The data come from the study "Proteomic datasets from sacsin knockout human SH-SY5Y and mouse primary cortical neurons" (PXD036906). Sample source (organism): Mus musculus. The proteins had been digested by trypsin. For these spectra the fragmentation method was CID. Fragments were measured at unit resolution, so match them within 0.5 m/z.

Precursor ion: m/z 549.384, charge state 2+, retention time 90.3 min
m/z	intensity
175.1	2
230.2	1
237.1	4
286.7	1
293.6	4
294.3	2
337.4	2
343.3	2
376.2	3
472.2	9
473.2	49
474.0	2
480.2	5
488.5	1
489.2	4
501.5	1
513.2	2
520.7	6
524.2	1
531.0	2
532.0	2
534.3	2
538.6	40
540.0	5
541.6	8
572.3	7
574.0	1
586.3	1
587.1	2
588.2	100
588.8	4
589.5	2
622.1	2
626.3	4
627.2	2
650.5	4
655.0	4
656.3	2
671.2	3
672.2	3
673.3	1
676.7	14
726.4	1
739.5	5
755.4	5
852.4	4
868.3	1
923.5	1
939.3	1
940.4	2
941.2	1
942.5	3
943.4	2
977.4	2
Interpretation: [TMT6plex]-LVALLLAR - 90%
Intensity explained: 9% | Backbone bonds with an ion: 7 of 7 | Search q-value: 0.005 | Source protein: A-kinase anchoring protein 17A (Akap17a, A0AAA9WW07) | Location: 494-501 | Organism: Mus musculus | Measured neutral mass: 1096.753 Da | Stretches of unproven order: none
Identified fragments:
* 175.1 = y1
* 472.2 = y4
* 513.2 = b3
* 626.3 = b4
* 656.3 = y6
* 739.5 = b5
* 755.4 = y7
* 852.4 = b6